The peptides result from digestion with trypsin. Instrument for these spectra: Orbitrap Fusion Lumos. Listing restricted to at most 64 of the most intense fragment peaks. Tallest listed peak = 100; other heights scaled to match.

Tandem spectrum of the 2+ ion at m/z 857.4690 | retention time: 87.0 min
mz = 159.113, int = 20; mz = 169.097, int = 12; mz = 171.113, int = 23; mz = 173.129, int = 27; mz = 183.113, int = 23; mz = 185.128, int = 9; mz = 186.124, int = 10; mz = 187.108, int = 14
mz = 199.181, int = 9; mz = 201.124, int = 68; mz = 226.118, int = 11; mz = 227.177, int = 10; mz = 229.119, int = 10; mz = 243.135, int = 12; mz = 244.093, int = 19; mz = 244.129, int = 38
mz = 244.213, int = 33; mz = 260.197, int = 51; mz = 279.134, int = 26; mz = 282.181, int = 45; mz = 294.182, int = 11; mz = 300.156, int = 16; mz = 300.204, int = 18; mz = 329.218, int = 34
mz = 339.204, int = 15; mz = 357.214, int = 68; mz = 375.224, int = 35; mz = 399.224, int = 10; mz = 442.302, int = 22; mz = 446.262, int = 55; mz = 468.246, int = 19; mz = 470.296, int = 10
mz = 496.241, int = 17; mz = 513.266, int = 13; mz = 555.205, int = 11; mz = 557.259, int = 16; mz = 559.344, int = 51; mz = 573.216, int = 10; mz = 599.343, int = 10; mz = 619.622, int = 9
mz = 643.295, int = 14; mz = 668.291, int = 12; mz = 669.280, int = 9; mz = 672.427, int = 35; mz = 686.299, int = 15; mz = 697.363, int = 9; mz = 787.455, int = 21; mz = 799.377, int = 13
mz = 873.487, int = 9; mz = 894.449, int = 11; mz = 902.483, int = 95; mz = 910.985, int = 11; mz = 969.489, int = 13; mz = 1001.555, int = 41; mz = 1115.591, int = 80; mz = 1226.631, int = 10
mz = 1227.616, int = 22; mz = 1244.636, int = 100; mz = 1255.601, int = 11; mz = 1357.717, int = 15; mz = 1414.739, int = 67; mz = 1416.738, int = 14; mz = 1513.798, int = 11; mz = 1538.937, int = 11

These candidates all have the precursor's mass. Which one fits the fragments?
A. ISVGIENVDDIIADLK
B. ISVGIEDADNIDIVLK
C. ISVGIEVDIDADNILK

Select A (ISVGIENVDDIIADLK).

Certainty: 99%
Peak labels:
260.197,y2
375.224,y3
446.262,y4
559.344,y5
672.427,y6
787.455,y7
902.483,y8
1001.555,y9
1115.591,y10
1244.636,y11
1357.717,y12
1414.739,y13
1513.798,y14
201.124,b2
357.214,b4
470.296,b5
599.343,b6
1226.631,y11-H2O
1227.616,y11-NH3
183.113,b2-H2O
282.181,b3-H2O
339.204,b4-H2O
173.129,a2
329.218,a4
442.302,a5
159.113,int(SV-CO)
169.097,int(SV-H2O)
171.113,int(GI)
185.128,int(IA)
187.108,int(SV)
199.181,int(II-CO)
226.118,int(SVG-H2O)
227.177,int(II)
229.119,int(DI)
243.135,int(IE)
244.093,int(EN)
244.129,int(SVG)
300.156,int(GIE)
399.224,int(VGIE)